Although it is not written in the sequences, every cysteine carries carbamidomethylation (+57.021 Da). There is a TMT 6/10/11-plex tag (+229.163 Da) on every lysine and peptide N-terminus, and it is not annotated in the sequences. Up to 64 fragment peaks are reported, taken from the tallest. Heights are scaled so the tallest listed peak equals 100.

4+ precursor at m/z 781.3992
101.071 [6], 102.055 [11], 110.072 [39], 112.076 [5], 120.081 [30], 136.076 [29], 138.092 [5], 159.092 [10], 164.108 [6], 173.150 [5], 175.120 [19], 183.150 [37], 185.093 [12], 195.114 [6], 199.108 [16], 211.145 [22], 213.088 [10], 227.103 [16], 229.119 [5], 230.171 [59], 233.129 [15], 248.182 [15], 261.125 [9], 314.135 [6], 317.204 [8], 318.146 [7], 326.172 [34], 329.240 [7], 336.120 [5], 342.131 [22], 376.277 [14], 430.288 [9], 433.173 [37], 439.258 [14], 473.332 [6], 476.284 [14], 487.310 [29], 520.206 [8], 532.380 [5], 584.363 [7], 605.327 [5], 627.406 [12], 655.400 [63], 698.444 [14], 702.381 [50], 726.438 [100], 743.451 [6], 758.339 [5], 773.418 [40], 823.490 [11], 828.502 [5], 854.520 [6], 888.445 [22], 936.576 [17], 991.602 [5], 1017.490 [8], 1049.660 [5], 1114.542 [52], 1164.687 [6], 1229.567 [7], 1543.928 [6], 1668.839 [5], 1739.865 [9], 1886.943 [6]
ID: SLGPAAPIIDSPYGDPIDPEDAPESITR - confident, 99%
Modifications: only the fixed ones
Chemical formula: C135[13C]4H217N32[15N]O48
Calculated monoisotopic mass: 3121.5658 Da
Intensity explained: 80%
Cleavages seen: 19 of 27
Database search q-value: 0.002
Protein's organism: Homo sapiens
Neutral mass: 3121.568 Da
Assignments: 102.055 (imm. E), 136.076 (imm. Y), 175.120 (y1), 183.150 (PI-CO internal), 185.093 (SP internal), 199.108 (PE-CO internal), 211.145 (PI internal), 213.088 (DP internal), 227.103 (PE internal), 229.119 (ID internal), 230.171 (tag ion), 233.129 (PY-CO internal), 261.125 (PY internal), 314.135 (PES internal), 317.204 (b1), 318.146 (PYG internal), 326.172 (DPI internal), 336.120 (YGD internal), 342.131 (DPE internal), 430.288 (b2), 433.173 (PYGD internal), 439.258 (PIID internal), 476.284 (y4), 487.310 (b3), 584.363 (b4), 605.327 (y5), 627.406 (a5), 655.400 (b5), 698.444 (a6), 702.381 (y6), 726.438 (b6), 773.418 (y7), 823.490 (b7), 888.445 (y8), 936.576 (b8), 1017.490 (y9), 1049.660 (b9), 1114.542 (y10), 1164.687 (b10), 1229.567 (y11)

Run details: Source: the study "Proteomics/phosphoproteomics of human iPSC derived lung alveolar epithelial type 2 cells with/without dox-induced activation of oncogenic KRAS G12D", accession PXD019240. This sample is of Homo sapiens origin. Sample details: strain: iPSC line with NKX2-1 GFP and SFTPC tdTomato reporters; material: iPSC-derived alveolar epithelial type 2 cells; genotype: doxycycline-inducible KRAS G12D in AAVS1; extract: whole proteome; tmt mix: doxycycline vs vehicle. Proteolysis: trypsin. Spectra from Q Exactive HF-X. Where isotope peaks gave a fragment's charge, it was converted to its singly charged m/z.